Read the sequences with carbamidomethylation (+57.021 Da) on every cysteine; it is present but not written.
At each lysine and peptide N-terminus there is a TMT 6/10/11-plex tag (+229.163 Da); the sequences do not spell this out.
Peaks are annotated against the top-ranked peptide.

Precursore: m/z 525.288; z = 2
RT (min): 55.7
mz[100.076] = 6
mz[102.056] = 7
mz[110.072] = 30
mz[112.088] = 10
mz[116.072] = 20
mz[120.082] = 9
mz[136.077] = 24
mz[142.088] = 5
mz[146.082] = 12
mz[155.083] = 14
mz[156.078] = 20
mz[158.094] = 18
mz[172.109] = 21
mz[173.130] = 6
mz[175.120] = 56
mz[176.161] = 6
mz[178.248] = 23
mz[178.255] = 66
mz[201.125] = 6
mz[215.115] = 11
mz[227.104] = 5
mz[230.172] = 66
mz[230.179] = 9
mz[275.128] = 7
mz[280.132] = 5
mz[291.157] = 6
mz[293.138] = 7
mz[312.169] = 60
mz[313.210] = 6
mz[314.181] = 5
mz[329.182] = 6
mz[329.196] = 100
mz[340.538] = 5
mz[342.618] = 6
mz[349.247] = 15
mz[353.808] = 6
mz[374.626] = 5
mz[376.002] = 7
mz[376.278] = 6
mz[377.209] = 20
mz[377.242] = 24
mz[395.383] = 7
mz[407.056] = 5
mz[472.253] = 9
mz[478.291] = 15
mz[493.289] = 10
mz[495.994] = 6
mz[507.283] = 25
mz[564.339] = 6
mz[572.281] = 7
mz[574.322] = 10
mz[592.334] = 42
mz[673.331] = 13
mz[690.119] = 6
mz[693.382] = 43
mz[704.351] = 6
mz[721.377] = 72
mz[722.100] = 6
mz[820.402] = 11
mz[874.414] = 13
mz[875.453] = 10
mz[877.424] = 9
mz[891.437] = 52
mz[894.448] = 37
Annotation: 175.120 (y1 +R) | 329.196 (y3 +PG) | 572.281 (y5 +NE) | 673.331 (y6 +T) | 377.242 (b1 +F) | 478.291 (b2 +T) | 592.334 (b3 +N) | 721.377 (b4 +E) | 875.453 (b6 +PG) | 158.094 (y1-NH3) | 215.115 (y2-NH3) | 312.169 (y3-NH3) | 574.322 (b3-H2O) | 704.351 (b4-NH3) | 349.247 (a1) | 564.339 (a3) | 693.382 (a4) | 155.083 (internal PG) | 227.104 (internal EP) | 102.056 (immonium E) | 112.088 (immonium R-NH3) | 120.082 (immonium F) | 230.172 (intact tag)
Assignment: FTNEPGR
Posterior probability: 0.90
Next best: -
Modified residues: only the fixed ones | Monoisotopic mass: 1048.5504 Da | Matched intensity: 53% | Bonds covered: 5 of 6 | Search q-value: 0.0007 | Measured neutral mass: 1048.561 Da

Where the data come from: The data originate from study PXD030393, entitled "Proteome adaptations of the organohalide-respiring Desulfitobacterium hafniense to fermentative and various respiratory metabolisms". The sample analysed here came from Desulfitobacterium hafniense DCB-2. The proteins were cleaved with trypsin. Fragmentation by HCD; spectra measured on Orbitrap Fusion Lumos.